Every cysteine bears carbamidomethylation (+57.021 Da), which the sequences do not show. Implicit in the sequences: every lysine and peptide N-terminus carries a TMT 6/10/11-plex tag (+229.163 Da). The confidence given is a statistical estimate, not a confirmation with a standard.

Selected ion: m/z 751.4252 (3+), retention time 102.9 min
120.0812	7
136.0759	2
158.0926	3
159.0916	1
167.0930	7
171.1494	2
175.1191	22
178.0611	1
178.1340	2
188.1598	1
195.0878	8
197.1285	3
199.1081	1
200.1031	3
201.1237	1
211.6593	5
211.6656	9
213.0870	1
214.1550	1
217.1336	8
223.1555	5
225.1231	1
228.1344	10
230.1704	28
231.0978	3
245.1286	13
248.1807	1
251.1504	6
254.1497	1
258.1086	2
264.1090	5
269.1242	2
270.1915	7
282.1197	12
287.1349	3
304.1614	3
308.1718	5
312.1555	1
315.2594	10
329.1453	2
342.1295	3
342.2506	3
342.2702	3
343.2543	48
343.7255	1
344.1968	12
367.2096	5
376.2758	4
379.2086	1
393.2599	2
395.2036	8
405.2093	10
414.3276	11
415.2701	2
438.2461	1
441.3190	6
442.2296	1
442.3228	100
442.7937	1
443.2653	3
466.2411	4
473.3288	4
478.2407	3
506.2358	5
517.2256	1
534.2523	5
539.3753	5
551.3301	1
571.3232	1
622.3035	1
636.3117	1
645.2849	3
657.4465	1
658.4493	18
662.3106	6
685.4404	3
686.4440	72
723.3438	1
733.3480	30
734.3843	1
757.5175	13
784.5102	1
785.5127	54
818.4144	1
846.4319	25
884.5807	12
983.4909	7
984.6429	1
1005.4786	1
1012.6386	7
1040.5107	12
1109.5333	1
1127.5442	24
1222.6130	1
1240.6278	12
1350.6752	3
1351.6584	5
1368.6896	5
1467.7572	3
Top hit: LVPFVVQLSGHLAQETER - 99%
Chemical formula: C99[13C]4H167N26[15N]O29 | Precursor error: +0.4 ppm | Share of listed intensity explained: 87% | Bonds covered: 17 of 17 | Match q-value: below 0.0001 | Precursor neutral mass: 2251.254 Da
Annotation: immonium F (120.0812), y1-NH3 (158.0926), int GH-CO (167.0930), y1 (175.1191), int GH (195.0878), int VP (197.1285), int AQ (200.1031), int LS (201.1237), int ET-H2O (213.0870), int PF-CO (217.1336), int HL-CO (223.1555), int VQ (228.1344), whole tag (230.1704), int ET (231.0978), int PF (245.1286), int HL (251.1504), int QE (258.1086), int SGH-H2O (264.1090), int SGH (282.1197), y2-NH3 (287.1349), y2 (304.1614), int GHL (308.1718), a1 (315.2594), int AQE (329.1453), b1 (343.2543), int VPF (344.1968), int GHLA (379.2086), int LSGH (395.2036), y3 (405.2093), a2 (414.3276), int LAQE (442.2296), b2 (442.3228), int VPFV (443.2653), y4-NH3 (517.2256), y4 (534.2523), b3 (539.3753), int PFVVQ (571.3232), y5-NH3 (645.2849), a4 (658.4493), y5 (662.3106), b4 (686.4440), y6 (733.3480), y13²⁺ (734.3843), a5 (757.5175), b5 (785.5127), y7 (846.4319), b6 (884.5807), y8 (983.4909), a7 (984.6429), b7 (1012.6386), y9 (1040.5107), y10-H2O (1109.5333), y10 (1127.5442), y11-H2O (1222.6130), y11 (1240.6278), y12-H2O (1350.6752), y12-NH3 (1351.6584), y12 (1368.6896), y13 (1467.7572)

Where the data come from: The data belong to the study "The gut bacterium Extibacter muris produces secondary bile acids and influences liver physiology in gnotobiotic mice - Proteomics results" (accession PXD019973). Derived from Mus musculus. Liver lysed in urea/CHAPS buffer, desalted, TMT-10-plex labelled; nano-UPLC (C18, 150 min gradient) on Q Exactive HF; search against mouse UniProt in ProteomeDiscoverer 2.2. Experimental condition: material: liver. Digest: trypsin. The instrument used was Q Exactive HF.